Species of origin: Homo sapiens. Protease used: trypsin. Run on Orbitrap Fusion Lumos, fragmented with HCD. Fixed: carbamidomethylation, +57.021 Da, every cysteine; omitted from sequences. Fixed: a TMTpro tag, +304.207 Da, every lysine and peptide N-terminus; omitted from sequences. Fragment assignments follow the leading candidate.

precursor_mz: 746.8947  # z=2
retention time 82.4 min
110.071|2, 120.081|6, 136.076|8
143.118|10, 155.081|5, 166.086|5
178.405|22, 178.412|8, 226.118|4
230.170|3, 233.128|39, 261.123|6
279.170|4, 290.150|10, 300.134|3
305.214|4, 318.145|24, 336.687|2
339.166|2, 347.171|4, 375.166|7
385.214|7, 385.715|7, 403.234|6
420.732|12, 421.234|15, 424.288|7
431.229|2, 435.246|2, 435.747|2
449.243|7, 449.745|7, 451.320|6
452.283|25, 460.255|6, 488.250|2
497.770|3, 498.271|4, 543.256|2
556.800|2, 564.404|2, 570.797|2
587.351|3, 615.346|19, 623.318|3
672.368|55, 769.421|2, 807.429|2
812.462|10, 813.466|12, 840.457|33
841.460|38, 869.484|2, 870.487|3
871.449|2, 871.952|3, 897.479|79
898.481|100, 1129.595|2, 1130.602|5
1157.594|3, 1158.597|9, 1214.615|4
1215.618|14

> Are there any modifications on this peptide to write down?
None to report.

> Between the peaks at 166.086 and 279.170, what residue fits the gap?
The gap equals 113.084 and corresponds to leucine or isoleucine (L/I), which has a residue mass of 113.084.

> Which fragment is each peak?
| m/z | ion |
|---|---|
| 166.086 | y1 +F |
| 279.170 | y2 +I |
| 452.283 | b1 +F |
| 615.346 | b2 +Y |
| 672.368 | b3 +G |
| 769.421 | b4 +P |
| 840.457 | b5 +A |
| 897.479 | b6 +G |
| 1157.594 | b8 +PY |
| 1214.615 | b9 +G |
| 424.288 | a1 |
| 587.351 | a2 |
| 812.462 | a5 |
| 869.484 | a6 |
| 1129.595 | a8 |
| 226.118 | internal GPA |
| 318.145 | internal YGP |
| 375.166 | internal GPYG |
| 431.229 | internal PYGI |
| 543.256 | internal PAGPYG |
| 120.081 | imm F |
| 136.076 | imm Y |
| 305.214 | cleaved tag |

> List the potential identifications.
1) FYGPAGPYGIF [confident]

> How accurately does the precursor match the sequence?
The m/z calculates to 746.8934, so the error is +1.7 ppm.

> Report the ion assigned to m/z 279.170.
What appears at m/z 279.170 is y2, namely the last 2 residues (IF), charge 1+.